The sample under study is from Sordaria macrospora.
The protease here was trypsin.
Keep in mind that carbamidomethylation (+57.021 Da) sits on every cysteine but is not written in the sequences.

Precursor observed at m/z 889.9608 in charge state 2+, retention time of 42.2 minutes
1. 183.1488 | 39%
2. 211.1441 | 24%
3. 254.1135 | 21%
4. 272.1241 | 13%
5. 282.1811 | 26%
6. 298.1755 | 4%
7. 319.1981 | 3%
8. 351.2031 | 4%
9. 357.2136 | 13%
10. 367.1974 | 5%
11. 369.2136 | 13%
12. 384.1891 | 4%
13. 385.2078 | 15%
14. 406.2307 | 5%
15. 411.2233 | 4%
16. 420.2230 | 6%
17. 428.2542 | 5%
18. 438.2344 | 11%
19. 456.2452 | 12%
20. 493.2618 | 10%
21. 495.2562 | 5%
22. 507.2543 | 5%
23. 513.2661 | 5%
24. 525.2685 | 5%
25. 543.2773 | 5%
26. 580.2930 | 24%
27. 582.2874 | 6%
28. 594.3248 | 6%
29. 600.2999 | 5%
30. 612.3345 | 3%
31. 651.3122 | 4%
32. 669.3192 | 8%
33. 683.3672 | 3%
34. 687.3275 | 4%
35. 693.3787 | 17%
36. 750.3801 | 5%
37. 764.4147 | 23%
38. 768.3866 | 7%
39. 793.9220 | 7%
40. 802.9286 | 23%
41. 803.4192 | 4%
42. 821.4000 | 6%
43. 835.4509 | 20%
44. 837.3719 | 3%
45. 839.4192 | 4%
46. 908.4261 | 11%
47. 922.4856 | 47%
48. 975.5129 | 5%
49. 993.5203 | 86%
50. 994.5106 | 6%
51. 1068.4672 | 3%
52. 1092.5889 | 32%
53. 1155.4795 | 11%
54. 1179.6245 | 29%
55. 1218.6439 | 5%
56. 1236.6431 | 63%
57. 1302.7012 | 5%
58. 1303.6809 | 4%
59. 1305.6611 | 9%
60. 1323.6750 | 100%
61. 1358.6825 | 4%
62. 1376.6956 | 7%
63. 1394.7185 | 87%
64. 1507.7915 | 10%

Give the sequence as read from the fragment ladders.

With a charge of 2+, the precursor at m/z 889.9608 amounts to 1777.907 Da as a neutral molecule.

y ions in order from the C-terminus, measured from water plus a proton (19.018):
y ion 319.1981: +300.1803 = an open gap
y ion 406.2307: +87.0326 = S
y ion 493.2618: +87.0311 = S
y ion 580.2930: +87.0312 = S
y ion 693.3787: +113.0857 = L/I
y ion 764.4147: +71.0360 = A
y ion 835.4509: +71.0362 = A
y ion 922.4856: +87.0347 = S
y ion 993.5203: +71.0347 = A
y ion 1092.5889: +99.0686 = V
y ion 1179.6245: +87.0356 = S
y ion 1236.6431: +57.0186 = G
y ion 1323.6750: +87.0319 = S
y ion 1394.7185: +71.0435 = A
y ion 1507.7915: +113.0730 = L/I
From the last y ion to the intact peptide (MH+): 271.12 = a mass that would fit D + R

The b series is read from the N-terminus and starts from a proton (1.007):
b ion 272.1241: +271.1168 = a mass that would fit D + R
b ion 385.2078: +113.0837 = L/I
b ion 456.2452: +71.0374 = A
b ion 543.2773: +87.0321 = S
b ion 600.2999: +57.0226 = G
b ion 687.3275: +87.0276 = S

Sequence with mass gaps: {271.1168}LASGSVASAALSSS{300.1803}. L = Leu or Ile.

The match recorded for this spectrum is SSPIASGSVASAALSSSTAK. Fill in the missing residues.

271.1168 Da is SSP, whose residues add up to 271.117.
300.1803 Da is TAK, whose residues add up to 300.180.
Whole peptide: calculated 1777.906 Da, measured 1777.907.

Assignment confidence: 99%
What each peak is: y3 +TAK at 319.1981, y4 +S at 406.2307, y5 +S at 493.2618, y6 +S at 580.2930, y7 +L at 693.3787, y8 +A at 764.4147, y9 +A at 835.4509, y10 +S at 922.4856, y11 +A at 993.5203, y12 +V at 1092.5889, y13 +S at 1179.6245, y14 +G at 1236.6431, y15 +S at 1323.6750, y16 +A at 1394.7185, y17 +I at 1507.7915, y18++ +P at 802.9286, b3 +SSP at 272.1241, b4 +I at 385.2078, b5 +A at 456.2452, b6 +S at 543.2773, b7 +G at 600.2999, b8 +S at 687.3275, y11-H2O at 975.5129, y15-H2O at 1305.6611, y16-H2O at 1376.6956, y18-H2O++ at 793.9220, b3-H2O at 254.1135, b4-H2O at 367.1974, b5-H2O at 438.2344, b6-H2O at 525.2685, b7-H2O at 582.2874, b8-H2O at 669.3192, b9-H2O at 768.3866, b10-H2O at 839.4192, a4 at 357.2136, internal PI-CO at 183.1488, internal PI at 211.1441, internal PIA at 282.1811, internal SPI at 298.1755, internal SPIA at 369.2136, internal PIASGS at 513.2661